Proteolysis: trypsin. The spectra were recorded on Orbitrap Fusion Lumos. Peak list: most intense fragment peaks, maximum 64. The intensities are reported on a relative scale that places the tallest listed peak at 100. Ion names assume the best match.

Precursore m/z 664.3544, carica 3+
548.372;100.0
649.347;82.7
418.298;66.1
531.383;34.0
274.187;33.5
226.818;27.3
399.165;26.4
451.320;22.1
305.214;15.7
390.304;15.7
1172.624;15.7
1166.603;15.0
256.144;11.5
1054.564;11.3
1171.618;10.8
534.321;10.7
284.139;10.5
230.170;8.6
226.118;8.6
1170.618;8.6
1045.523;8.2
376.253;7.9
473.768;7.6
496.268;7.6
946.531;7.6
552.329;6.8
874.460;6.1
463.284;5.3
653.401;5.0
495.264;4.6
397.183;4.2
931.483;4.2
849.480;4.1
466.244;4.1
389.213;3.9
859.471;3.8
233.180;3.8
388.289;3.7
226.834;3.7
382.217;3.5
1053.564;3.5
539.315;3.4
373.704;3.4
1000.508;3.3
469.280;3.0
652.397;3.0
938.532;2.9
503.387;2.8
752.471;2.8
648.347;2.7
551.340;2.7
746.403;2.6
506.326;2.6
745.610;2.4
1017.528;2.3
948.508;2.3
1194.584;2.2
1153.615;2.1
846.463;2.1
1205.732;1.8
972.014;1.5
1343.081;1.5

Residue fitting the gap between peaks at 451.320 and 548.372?
The separation is 97.052, consistent with proline (P) at residue mass 97.053.

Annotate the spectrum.
y2 = 548.372, b4 = 649.347, int PWD = 399.165, y1 = 451.320, intact tag = 305.214, b3 = 534.321, b8 = 1045.523, b1 = 376.253, y5(2+) = 473.768, y5 = 946.531, b6 = 874.460, b2 = 463.284, int PQGN = 397.183, b7 = 931.483, y4 = 849.480, b5 = 746.403, a3 = 506.326, a8 = 1017.528, a6 = 846.463

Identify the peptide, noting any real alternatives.
(tmtpro)-ASADPQGNPWDPK(tmtpro), 99%

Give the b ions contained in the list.
b1, b2, b3, b4, b5, b6, b7 and b8.

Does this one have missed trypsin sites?
Count: 0.